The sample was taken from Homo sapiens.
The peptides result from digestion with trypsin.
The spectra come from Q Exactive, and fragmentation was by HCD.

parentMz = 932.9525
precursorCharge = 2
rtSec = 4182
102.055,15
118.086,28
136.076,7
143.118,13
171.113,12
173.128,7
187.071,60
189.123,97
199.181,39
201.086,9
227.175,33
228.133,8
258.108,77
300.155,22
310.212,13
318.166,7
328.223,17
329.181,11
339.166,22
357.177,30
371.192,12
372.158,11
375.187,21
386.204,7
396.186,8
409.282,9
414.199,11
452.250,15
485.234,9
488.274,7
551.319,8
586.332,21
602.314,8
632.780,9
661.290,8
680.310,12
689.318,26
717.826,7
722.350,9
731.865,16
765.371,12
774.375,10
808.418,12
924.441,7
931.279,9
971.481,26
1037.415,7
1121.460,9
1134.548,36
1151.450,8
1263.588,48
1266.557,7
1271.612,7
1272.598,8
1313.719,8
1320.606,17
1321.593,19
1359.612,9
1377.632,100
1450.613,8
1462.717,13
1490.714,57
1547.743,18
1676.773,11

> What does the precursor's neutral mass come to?
By the relation M = (m/z − 1.00728) × 2, M is 1863.890 Da.

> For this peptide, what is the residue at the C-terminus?
Valine [V].

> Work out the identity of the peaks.
1377.632	b12
189.123	y2
258.108	int(GEA)
187.071	int(EG)
1490.714	b13
1263.588	b10
199.181	a2
1134.548	b9
227.175	b2
357.177	y4-H2O
118.086	y1
689.318	b12 2+
971.481	b8
300.155	y3-H2O
375.187	y4
1547.743	b14
328.223	b3
1320.606	b11
102.055	immonium E
1462.717	a13
310.212	b3-H2O
680.310	b12-H2O 2+
765.371	b14-H2O 2+
171.113	y2-H2O
371.192	int(IGEA)
808.418	b7
1676.773	b15
774.375	b14 2+
409.282	b4-H2O
201.086	int(EA)
1359.612	b12-H2O
602.314	y7
228.133	int(GGI)
924.441	precursor-NH3 2+
488.274	y5
318.166	y3
136.076	immonium Y

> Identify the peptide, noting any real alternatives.
ILTVEDHYYEGGIGEAV (near certain)